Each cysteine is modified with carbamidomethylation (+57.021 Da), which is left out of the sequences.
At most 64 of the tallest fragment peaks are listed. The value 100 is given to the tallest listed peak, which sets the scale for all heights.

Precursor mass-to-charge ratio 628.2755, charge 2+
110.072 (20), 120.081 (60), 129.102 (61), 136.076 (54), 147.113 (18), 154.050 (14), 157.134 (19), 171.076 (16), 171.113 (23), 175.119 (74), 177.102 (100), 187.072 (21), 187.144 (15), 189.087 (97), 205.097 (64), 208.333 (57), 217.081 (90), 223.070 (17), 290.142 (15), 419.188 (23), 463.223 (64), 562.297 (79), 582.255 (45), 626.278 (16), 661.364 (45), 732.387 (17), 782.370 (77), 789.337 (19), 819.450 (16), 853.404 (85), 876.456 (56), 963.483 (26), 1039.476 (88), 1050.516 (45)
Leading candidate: SEGEASLYEDR
Match probability: 0.99
Lower-ranked matches: n/a
Monoisotopic mass: 1254.5364 Da
Error: +0.0 ppm
Cleavages seen: 7 of 10
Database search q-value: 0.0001
Precursor neutral mass: 1254.536 Da
Explained peaks:
ion	m/z
a2	189.087
b2	217.081
y9	1039.476
y7	853.404
y6	782.370
y1	175.119
immonium Y	136.076
y4	582.255
y3	419.188
internal EG	187.072
y2	290.142

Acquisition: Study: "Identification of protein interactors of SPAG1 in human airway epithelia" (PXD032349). Origin (species): Homo sapiens. SPAG1 immunoprecipitates were run briefly into SDS-PAGE, reduced, alkylated and digested with trypsin in gel, then desalted on C18. They were analysed by nanoLC (C18, 120 min) on a Q Exactive HF with data-dependent top-15 HCD. Peptides were produced with trypsin as the protease. MS instrument: Q Exactive HF | fragmentation: HCD.